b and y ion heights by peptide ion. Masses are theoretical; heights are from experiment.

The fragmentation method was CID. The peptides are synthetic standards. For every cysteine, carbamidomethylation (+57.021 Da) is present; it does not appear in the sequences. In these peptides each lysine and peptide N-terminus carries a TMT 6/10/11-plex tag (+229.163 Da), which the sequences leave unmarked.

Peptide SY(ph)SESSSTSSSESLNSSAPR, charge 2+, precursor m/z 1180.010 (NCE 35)
343.2088 / 4 (y3); 430.2408 / 15 (y4); 517.2729 / 22 (y5); 524.2569 / 2 (y10 2+); 560.2319 / 4 (b2); 567.7729 / 33 (y11 2+)
611.2889 / 6 (y12 2+); 631.3158 / 19 (y6); 647.2639 / 19 (b3); 661.8127 / 5 (y13 2+); 705.3288 / 3 (y14 2+); 744.3999 / 32 (y7)
748.8448 / 5 (y15 2+); 776.3065 / 68 (b4); 831.4319 / 100 (y8); 863.3386 / 21 (b5); 900.3981 / 3 (y18 2+); 950.3705 / 23 (b6)
960.4745 / 37 (y9); 1021.9130 / 22 (y19 2+); 1037.4026 / 6 (b7); 1047.5065 / 60 (y10); 1134.5386 / 92 (y11); 1138.4503 / 43 (b8)
1221.5706 / 35 (y12); 1312.5143 / 6 (b10); 1322.6183 / 35 (y13); 1409.6503 / 25 (y14); 1496.6824 / 20 (y15); 1528.5890 / 24 (b12)
1583.7144 / 43 (y16); 1615.6210 / 3 (b13); 1712.7570 / 10 (y17); 1728.7051 / 15 (b14); 1799.7889 / 15 (y18); 1842.7479 / 33 (b15)

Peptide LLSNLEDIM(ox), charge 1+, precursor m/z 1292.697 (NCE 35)
456.3383 / 4 (b2); 543.3704 / 3 (b3); 657.4133 / 8 (b4); 770.4974 / 13 (b5); 899.5400 / 24 (b6); 950.4500 / 1 (y8)
1014.5669 / 100 (b7); 1127.6510 / 95 (b8)

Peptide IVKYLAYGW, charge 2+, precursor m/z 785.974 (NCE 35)
262.1186 / 2 (y2); 343.2543 / 6 (b1); 425.1819 / 1 (y3); 442.3227 / 3 (b2); 481.8256 / 25 (b4 2+); 538.3676 / 54 (b5 2+)
573.8862 / 100 (b6 2+); 609.3031 / 1 (y5); 614.8500 / 4 (y8 2+); 655.4178 / 75 (b7 2+); 683.9286 / 76 (b8 2+); 799.5806 / 4 (b3)
962.6439 / 3 (b4); 1075.7280 / 7 (b5); 1129.6244 / 4 (y7); 1146.7651 / 8 (b6); 1228.6927 / 9 (y8); 1309.8284 / 1 (b7)

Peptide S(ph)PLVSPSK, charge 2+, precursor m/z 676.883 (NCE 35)
376.2757 / 4 (y1); 397.1686 / 47 (b1); 463.3078 / 3 (y2); 560.3605 / 31 (y3); 607.3054 / 8 (b3); 647.3926 / 56 (y4)
706.3738 / 29 (b4); 746.4610 / 11 (y5); 793.4058 / 3 (b5); 859.5450 / 2 (y6); 956.5978 / 100 (y7)

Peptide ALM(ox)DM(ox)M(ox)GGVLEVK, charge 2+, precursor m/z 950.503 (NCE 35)
376.2757 / 100 (y1); 475.3441 / 50 (y2); 612.8301 / 100 (y9 2+); 717.4708 / 50 (y4); 1224.6530 / 100 (y9)

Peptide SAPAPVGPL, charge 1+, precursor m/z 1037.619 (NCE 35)
317.2022 / 7 (b1); 388.2393 / 26 (b2); 482.2973 / 42 (y5); 485.2921 / 8 (b3); 553.3344 / 5 (y6); 556.3292 / 88 (b4)
650.3872 / 46 (y7); 653.3820 / 8 (b5); 721.4243 / 23 (y8); 752.4504 / 100 (b6); 809.4719 / 65 (b7); 906.5247 / 6 (b8)